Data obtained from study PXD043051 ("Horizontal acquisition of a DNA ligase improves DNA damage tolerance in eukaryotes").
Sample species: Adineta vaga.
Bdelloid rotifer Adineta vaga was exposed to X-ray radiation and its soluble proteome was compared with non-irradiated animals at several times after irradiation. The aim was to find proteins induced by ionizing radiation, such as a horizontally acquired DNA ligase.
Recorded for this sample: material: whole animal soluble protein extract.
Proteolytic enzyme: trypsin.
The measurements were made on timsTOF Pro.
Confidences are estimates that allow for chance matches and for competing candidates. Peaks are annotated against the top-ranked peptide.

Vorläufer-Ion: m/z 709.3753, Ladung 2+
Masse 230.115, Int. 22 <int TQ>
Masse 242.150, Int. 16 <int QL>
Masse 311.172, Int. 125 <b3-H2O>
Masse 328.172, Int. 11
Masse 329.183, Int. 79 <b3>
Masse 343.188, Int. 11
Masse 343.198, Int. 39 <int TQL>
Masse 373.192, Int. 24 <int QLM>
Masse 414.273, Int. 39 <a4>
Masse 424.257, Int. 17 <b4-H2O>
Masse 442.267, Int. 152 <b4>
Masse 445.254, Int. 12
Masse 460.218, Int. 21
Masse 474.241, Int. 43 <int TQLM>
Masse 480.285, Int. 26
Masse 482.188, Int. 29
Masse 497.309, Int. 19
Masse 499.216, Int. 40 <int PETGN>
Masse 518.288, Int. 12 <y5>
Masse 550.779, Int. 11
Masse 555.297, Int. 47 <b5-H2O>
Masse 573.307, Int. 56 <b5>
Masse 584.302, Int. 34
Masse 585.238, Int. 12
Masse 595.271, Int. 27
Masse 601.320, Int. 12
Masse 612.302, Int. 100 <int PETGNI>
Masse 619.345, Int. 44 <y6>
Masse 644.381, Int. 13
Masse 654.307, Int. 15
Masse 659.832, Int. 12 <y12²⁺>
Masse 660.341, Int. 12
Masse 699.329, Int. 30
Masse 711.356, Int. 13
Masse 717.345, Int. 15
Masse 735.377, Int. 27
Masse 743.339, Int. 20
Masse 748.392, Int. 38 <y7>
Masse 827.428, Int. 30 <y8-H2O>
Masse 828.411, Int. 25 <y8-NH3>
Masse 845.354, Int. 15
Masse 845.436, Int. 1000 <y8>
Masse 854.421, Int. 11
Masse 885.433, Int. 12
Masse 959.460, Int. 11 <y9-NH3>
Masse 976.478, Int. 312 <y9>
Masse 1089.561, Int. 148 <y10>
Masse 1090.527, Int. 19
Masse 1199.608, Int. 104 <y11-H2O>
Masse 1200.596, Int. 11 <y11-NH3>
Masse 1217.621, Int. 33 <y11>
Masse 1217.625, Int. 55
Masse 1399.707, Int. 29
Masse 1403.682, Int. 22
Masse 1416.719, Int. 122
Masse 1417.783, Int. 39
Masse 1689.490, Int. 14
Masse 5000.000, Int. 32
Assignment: VTQLMPETGNISK
Conf.: 99%
Mass error: +5.5 ppm | Matched intensity: 78% | Backbone bonds with an ion: 8 of 12 | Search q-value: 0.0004 | Order not fixed by the main ion series: G9-K13